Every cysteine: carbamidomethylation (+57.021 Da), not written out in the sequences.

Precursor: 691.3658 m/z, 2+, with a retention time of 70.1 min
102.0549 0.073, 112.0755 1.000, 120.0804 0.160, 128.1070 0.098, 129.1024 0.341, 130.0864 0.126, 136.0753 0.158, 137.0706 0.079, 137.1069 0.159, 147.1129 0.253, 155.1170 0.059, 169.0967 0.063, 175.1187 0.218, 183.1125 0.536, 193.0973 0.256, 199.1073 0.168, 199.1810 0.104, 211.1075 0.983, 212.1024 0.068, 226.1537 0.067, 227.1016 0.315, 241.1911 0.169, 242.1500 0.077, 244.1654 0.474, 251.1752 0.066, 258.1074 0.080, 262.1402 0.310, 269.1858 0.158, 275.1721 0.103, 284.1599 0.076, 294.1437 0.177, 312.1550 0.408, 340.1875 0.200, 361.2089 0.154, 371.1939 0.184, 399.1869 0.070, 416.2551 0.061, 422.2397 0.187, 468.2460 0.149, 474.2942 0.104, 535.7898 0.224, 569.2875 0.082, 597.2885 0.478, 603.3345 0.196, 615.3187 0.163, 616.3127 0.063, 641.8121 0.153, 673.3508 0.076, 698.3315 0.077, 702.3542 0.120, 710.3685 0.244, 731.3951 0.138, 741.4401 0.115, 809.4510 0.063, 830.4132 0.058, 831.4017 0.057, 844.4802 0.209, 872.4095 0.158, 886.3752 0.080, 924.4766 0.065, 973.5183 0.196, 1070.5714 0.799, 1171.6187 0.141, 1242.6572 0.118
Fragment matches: {"147.1129": "y1 +K", "262.1402": "y2 +D", "361.2089": "y3 +V", "474.2942": "y4 +I", "603.3345": "y5 +E", "731.3951": "y6 +Q", "844.4802": "y7 +I", "973.5183": "y8 +E", "1070.5714": "y9 +P", "535.7898": "y9^2+", "1171.6187": "y10 +T", "1242.6572": "y11 +A", "211.1075": "b2 +[Acetyl]-PA", "312.1550": "b3 +T", "129.1024": "y1-18", "130.0864": "y1-17", "193.0973": "b2-18", "294.1437": "b3-18", "112.0755": "a1", "183.1125": "a2", "284.1599": "a3", "199.1073": "int. TP", "227.1016": "int. PE", "242.1500": "int. IQ", "258.1074": "int. QE", "340.1875": "int. PEI", "371.1939": "int. EIQ", "399.1869": "int. ATPE", "468.2460": "int. PEIQ", "597.2885": "int. PEIQE", "710.3685": "int. PEIQEI", "102.0549": "immonium E"}
Putative IDs:
- [Acetyl]-PATPEIQEIVDK - 0.99
Explained intensity: 70%
Bonds covered: 11 of 11
Protein: Cystatin-A (CSTA, P01040)
Observed mass: 1380.717 Da

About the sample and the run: Origin (species): Homo sapiens. Digestion protease: trypsin. Which fragmentation method? HCD.